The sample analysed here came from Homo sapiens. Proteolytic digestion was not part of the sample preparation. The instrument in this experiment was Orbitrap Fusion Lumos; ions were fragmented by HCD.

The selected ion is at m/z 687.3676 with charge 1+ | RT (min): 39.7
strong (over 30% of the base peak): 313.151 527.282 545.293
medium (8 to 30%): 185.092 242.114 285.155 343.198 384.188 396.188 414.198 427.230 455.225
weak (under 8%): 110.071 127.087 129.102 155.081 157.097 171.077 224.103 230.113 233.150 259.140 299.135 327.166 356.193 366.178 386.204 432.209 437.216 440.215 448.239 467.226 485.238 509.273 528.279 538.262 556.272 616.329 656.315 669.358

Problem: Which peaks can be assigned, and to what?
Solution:
mz,ion
233.150,y2 +TL
448.239,y5 +SGA
545.293,y6 +P
616.329,y7 +A
327.166,b4
384.188,b5 +G
455.225,b6 +A
556.272,b7 +T
343.198,y4-H2O
527.282,y6-H2O
366.178,b5-H2O
437.216,b6-H2O
538.262,b7-H2O
356.193,a5
427.230,a6
528.279,a7
669.358,precursor-H2O
157.097,internal PS-CO
185.092,internal PS
224.103,internal PSG-H2O
230.113,internal GAT
242.114,internal PSG
313.151,internal APSG
414.198,internal PSGAT

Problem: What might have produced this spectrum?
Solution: AAPSGATL [confident]

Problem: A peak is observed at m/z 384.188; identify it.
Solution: Peak at m/z 384.188, assigned b5: the first 5 residues (AAPSG), charge 1+.